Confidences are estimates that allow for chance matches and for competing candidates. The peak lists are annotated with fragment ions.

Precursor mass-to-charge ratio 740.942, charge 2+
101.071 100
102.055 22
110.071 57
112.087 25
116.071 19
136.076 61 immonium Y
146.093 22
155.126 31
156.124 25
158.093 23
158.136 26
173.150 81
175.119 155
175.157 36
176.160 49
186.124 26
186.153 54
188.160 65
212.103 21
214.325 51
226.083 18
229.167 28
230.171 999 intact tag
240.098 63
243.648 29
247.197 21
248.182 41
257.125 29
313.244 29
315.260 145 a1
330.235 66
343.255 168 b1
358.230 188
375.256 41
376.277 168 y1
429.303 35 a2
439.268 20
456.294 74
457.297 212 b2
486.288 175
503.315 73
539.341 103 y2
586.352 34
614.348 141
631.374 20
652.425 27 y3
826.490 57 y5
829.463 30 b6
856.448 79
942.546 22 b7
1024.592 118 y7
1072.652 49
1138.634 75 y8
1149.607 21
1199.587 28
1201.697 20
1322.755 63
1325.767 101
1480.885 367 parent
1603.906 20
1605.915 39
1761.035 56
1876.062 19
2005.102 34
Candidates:
#1 [TMT6plex]-INPTSSLYK[TMT6plex]	99%
Modifications: a TMT 6/10/11-plex tag on the N-terminus and a TMT 6/10/11-plex tag on K9
Chemical formula: C62[13C]8H115N13[15N]2O19
Share of listed intensity explained: 51%
Bonds covered: 6 of 8
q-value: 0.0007
From protein: Centriole and centriolar satellite protein OFD1 (OFD1, O75665)
Neutral mass: 1479.869 Da

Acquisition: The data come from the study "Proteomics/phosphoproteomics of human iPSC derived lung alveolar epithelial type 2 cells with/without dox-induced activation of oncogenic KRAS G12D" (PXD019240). Sample source (organism): Homo sapiens. Conditions of this sample: strain: iPSC line with NKX2-1 GFP and SFTPC tdTomato reporters; material: iPSC-derived alveolar epithelial type 2 cells; genotype: doxycycline-inducible KRAS G12D in AAVS1; extract: whole proteome; tmt mix: doxycycline vs vehicle. The protease used was trypsin. Instrument = Q Exactive HF-X. Peaks come from MaxQuant's processed lists, in which most multiply charged fragments are given as 1+.